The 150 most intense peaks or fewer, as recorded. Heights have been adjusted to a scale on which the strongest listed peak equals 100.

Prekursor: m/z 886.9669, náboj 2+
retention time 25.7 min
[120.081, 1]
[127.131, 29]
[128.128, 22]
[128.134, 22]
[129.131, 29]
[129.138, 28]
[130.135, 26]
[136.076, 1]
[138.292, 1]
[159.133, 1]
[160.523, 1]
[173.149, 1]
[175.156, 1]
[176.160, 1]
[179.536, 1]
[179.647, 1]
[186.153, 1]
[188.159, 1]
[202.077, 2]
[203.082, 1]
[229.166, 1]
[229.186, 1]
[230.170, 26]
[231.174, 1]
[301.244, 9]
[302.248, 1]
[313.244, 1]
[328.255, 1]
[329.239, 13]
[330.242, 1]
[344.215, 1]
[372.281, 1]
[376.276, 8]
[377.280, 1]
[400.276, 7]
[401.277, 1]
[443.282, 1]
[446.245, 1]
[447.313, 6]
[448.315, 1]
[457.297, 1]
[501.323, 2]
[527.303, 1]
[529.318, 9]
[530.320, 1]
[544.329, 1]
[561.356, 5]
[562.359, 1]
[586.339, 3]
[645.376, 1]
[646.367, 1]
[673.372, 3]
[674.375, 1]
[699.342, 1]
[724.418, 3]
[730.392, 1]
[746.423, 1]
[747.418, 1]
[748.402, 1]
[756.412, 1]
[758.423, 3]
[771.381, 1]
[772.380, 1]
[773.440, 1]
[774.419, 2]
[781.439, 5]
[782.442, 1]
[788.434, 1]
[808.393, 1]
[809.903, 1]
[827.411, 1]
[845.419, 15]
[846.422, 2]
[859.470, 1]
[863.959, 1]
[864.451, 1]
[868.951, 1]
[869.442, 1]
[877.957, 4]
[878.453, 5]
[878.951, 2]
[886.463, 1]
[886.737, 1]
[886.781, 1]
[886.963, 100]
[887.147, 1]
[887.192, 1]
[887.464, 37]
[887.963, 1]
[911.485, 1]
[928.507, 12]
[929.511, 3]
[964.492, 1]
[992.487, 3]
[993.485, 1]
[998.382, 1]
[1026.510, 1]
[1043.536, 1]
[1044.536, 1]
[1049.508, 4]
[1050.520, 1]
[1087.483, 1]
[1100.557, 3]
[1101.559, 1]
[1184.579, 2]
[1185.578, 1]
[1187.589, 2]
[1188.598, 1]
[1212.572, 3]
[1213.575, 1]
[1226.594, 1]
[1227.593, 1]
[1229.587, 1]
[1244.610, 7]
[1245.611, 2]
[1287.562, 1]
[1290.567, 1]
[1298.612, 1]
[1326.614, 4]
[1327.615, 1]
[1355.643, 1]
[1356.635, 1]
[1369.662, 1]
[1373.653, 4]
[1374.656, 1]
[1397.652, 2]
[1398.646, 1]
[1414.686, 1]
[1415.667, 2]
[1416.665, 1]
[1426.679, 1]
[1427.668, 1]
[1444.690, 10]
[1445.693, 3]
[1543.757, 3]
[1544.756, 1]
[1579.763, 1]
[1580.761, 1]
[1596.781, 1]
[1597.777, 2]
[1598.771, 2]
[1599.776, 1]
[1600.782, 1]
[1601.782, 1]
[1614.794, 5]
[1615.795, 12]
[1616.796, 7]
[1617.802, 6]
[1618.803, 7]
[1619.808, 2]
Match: [TMT6plex]-VAEGSGDFGYNAK[TMT6plex] [0.99]
Elemental formula: C73[13C]8H123N17[15N]2O25
Error: +2.6 ppm
Bonds covered: 12 of 12
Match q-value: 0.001
Measured neutral mass: 1771.919 Da
Stretches of unproven order: none
Matched peaks: [(886.96, "parent++"), (887.46, "parent++ isotope"), (127.13, "reporter ion"), (129.13, "reporter ion"), (129.14, "reporter ion"), (130.14, "reporter ion"), (230.17, "tag ion"), (128.13, "reporter ion"), (128.13, "reporter ion"), (845.42, "b7"), (329.24, "b1"), (928.51, "y6"), (1444.69, "y12"), (529.32, "b3"), (301.24, "a1"), (376.28, "y1"), (400.28, "b2"), (1244.61, "y10"), (447.31, "y2"), (561.36, "y3"), (878.45, "parent-NH3++"), (781.44, "y5"), (877.96, "parent-H2O++"), (1326.61, "b11"), (1373.65, "y11"), (1049.51, "b9"), (1445.69, "y12 isotope"), (992.49, "b8"), (1100.56, "y8"), (1212.57, "b10"), (673.37, "b5"), (724.42, "y4"), (586.34, "b4"), (929.51, "y6 isotope"), (1397.65, "b12"), (846.42, "b7 isotope"), (1187.59, "y9"), (1245.61, "y10 isotope"), (501.32, "a3"), (1184.58, "a10"), (878.95, "parent-NH3++ isotope"), (372.28, "a2"), (645.38, "a5"), (544.33, "y3-NH3"), (1327.62, "b11 isotope"), (730.39, "b6"), (1043.54, "y7"), (1374.66, "y11 isotope"), (136.08, "Imm-Y"), (1427.67, "y12-NH3"), (1355.64, "y11-H2O"), (1213.58, "b10 isotope"), (231.17, "tag ion isotope"), (782.44, "y5 isotope"), (330.24, "b1 isotope"), (1398.65, "b12 isotope"), (1101.56, "y8 isotope"), (1050.52, "b9 isotope"), (530.32, "b3 isotope"), (887.96, "parent++ 2nd isotope"), (964.49, "a8"), (562.36, "y3 isotope"), (1369.66, "a12"), (377.28, "y1 isotope"), (120.08, "Imm-F"), (911.49, "y6-NH3"), (1227.59, "y10-NH3"), (1298.61, "a11"), (1426.68, "y12-H2O"), (448.32, "y2 isotope"), (1026.51, "y7-NH3"), (993.49, "b8 isotope"), (1185.58, "a10 isotope"), (1356.64, "y11-H2O isotope"), (401.28, "b2 isotope"), (827.41, "b7-H2O"), (302.25, "a1 isotope"), (1188.60, "y9 isotope"), (1226.59, "y10-H2O"), (674.38, "b5 isotope"), (1044.54, "y7 isotope")]

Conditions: In terms of species, the sample is from Chryseobacterium sp. P567. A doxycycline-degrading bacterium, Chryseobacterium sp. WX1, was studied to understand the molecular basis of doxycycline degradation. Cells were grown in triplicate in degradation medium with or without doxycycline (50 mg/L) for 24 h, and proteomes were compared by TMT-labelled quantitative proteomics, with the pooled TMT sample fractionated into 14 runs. Conditions of this sample: strain: WX1; material: cells; time: 24 h; medium: doxycycline degradation medium. The proteins had been digested by trypsin. Peptides were fragmented with HCD and the spectra were recorded on Orbitrap Exploris 480.